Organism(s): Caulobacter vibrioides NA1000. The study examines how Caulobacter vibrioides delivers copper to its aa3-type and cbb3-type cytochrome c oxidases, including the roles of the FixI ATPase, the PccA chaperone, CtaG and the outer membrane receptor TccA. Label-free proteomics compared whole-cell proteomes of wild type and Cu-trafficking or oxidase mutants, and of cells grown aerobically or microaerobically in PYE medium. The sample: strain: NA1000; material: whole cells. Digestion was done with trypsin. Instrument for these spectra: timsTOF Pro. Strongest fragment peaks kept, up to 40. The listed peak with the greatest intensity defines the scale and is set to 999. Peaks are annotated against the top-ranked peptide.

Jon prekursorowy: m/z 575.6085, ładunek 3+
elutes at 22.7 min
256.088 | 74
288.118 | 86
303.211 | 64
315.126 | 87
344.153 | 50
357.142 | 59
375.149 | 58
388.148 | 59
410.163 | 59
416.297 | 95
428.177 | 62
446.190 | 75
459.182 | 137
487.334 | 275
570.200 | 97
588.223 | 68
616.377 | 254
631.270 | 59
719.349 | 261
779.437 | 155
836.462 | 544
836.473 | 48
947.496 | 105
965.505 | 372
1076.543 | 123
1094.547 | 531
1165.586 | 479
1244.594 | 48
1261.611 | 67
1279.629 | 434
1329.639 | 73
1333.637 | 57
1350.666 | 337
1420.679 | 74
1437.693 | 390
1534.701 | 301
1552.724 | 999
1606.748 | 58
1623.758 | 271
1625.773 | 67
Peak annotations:
303.21 → y2 +KR
416.30 → y3 +L
487.33 → y4 +A
616.38 → y5 +E
779.44 → y6 +Y
836.46 → y7 +G
965.51 → y8 +E
1094.55 → y9 +E
1165.59 → y10 +A
1279.63 → y11 +N
1350.67 → y12 +A
1437.69 → y13 +S
719.35 → y13²⁺
1552.72 → y14 +D
1623.76 → y15 +A
288.12 → b3 +TAD
375.15 → b4 +S
446.19 → b5 +A
631.27 → b7 +NA
947.50 → y8-H2O
1076.54 → y9-H2O
1261.61 → y11-H2O
1333.64 → y12-NH3
1420.68 → y13-NH3
1534.70 → y14-H2O
1606.75 → y15-NH3
357.14 → b4-H2O
428.18 → b5-H2O
344.15 → int. SANA
388.15 → int. DSAN
Best match: TADSANAEEGYEALKR - firm, 99%
Theoretical neutral mass: 1723.8013 Da | Mass error: +1.4 ppm | Matched intensity: 90% | Bond coverage: 14 of 15 | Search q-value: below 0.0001 | Source protein: Chaperone protein ClpB (clpB, Q9A9T4) | Residues: 148-163 | Protein's organism: Caulobacter vibrioides | Residues the ladder does not order: K15-R16